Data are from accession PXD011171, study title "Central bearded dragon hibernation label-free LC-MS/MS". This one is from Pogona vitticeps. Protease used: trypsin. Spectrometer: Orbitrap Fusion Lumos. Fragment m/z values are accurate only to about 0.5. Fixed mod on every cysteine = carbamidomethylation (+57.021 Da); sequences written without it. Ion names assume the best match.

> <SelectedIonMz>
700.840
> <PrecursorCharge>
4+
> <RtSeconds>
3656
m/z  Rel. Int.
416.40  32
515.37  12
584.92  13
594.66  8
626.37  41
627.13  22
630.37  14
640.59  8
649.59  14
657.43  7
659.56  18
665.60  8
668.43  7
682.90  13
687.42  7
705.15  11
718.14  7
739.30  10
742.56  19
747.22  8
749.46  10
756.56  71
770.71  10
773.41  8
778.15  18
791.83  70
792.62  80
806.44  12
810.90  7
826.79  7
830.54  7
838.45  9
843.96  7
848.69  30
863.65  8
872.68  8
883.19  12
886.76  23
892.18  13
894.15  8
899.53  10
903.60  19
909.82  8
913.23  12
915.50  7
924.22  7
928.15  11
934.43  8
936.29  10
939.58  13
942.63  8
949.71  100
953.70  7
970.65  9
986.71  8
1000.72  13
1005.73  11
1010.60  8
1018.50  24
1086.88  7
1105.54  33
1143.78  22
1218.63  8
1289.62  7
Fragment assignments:
| m/z | ion |
|---|---|
| 416.40 | y4 |
| 515.37 | y5 |
| 626.37 | b12++ |
| 630.37 | y6 |
| 756.56 | b14++ |
| 773.41 | y7-NH3 |
| 791.83 | b15++ |
| 848.69 | b16++ |
| 883.19 | b17-H2O++ |
| 892.18 | b17++ |
| 903.60 | y8 |
| 915.50 | b9-NH3 |
| 949.71 | b18++ |
| 1018.50 | y9 |
| 1105.54 | y10 |
| 1143.78 | b21++ |
| 1218.63 | y11 |
| 1289.62 | y12 |
Potential peptides:
  ARGADRMSSFGDFIALSDICDVPTAK (probable, 90%)
Molecular formula: C119H190N34O40S2; Calculated monoisotopic mass: 2799.3320 Da; Share of listed intensity explained: 49%; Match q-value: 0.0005; From protein: Bifunctional purine biosynthesis protein ATIC (ATIC, A0A6J0U455); Residues: 309-334; Residues the ladder does not order: A1-D12, F13-I14, I19-C20, P23-K26